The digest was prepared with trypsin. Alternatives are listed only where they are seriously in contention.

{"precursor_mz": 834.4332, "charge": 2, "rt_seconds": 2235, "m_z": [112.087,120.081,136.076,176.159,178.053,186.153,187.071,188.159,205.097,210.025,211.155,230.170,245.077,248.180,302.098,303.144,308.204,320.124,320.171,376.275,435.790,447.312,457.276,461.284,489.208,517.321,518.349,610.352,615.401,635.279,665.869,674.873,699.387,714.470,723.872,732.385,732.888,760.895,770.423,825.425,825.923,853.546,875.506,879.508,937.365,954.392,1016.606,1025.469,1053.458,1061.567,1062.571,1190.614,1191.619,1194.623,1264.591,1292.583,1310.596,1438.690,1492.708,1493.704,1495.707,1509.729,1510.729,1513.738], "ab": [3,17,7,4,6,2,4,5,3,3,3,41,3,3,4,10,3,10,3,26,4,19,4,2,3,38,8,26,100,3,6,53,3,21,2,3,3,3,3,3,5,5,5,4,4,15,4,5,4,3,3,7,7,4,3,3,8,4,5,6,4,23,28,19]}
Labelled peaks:
- 376.275: y1 +K[TMT6plex]
- 447.312: y2 +A
- 518.349: y3 +A
- 615.401: y4 +P
- 714.470: y5 +V
- 435.790: y6(2+) +R
- 517.321: y7(2+) +Y
- 610.352: y9(2+) +GE
- 674.873: y10(2+) +E
- 732.385: y11(2+) +D
- 760.895: y12(2+) +G
- 205.097: b2 +FG
- 320.124: b3 +D
- 954.392: b8
- 1053.458: b9 +V
- 1292.583: b12 +PAA
- 853.546: y6-17
- 1016.606: y7-17
- 665.869: y10-18(2+)
- 723.872: y11-17(2+)
- 937.365: b8-17
- 1025.469: a9
- 1264.591: a12
- 825.425: precursor-18(2+)
- 825.923: precursor-17(2+)
- 187.071: internal-EG
- 245.077: internal-DE
- 302.098: internal-GDE
- 320.171: internal-YR
- 112.087: Imm-R-17
- 120.081: Imm-F
- 136.076: Imm-Y
- 230.170: cleaved tag
- 732.888: y11(2+)+i
Suggested sequence: FGDEGEYRVPAAK[TMT6plex], near certain, 99%
PTMs: a TMT 6/10/11-plex tag on K13 | Mass error: +0.0 ppm | Explained intensity: 71% | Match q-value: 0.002 | Residues the ladder does not order: G5-E6